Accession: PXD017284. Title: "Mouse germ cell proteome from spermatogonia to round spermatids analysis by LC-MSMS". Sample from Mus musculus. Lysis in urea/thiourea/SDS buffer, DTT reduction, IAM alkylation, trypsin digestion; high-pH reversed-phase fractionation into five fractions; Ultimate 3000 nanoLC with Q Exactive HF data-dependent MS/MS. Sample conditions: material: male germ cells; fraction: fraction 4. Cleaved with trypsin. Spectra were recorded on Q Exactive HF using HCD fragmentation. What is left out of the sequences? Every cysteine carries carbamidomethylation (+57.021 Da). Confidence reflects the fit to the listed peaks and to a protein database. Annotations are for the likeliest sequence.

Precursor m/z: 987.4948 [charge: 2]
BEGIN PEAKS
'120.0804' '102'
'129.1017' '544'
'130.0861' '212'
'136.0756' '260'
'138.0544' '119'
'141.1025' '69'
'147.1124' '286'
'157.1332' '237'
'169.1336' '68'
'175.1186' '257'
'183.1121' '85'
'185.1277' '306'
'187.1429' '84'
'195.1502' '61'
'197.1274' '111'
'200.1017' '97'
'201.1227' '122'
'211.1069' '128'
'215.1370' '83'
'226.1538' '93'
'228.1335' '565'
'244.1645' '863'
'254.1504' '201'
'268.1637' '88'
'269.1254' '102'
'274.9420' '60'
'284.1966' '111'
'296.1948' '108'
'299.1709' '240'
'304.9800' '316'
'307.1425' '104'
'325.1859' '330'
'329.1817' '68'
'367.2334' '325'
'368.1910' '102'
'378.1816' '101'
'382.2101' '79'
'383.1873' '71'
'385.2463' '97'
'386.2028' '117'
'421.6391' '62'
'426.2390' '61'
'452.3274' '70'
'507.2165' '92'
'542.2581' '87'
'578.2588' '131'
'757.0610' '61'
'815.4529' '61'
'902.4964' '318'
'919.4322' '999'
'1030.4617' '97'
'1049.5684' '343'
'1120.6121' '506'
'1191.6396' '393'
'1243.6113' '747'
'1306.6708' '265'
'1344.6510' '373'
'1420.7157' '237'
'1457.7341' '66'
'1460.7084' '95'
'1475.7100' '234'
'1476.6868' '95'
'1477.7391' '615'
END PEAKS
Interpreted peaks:
- 129.1017: y1-18
- 130.0861: y1-17
- 147.1124: y1
- 211.1069: b2-17
- 228.1335: b2
- 299.1709: b3
- 307.1425: y2
- 325.1859: internal-PVQ
- 368.1910: b4-18
- 378.1816: y3
- 386.2028: b4
- 507.2165: y4
- 578.2588: y5
- 919.4322: y8
- 1030.4617: y9-17
- 1243.6113: y11
- 1344.6510: y12
- 1475.7100: y13
Interpretation: VQASLMTPVQPMLAEACK, probability 99%
Elemental formula: C84H144N22O26S3; Calculated monoisotopic mass: 1972.9784 Da; Error: -1.7 ppm; Cleavages seen: 12 of 17; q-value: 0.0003; Species: Mus musculus; Observed mass: 1972.975 Da; Residues the ladder does not order: V1-Q2, P8-Q10, P11-L13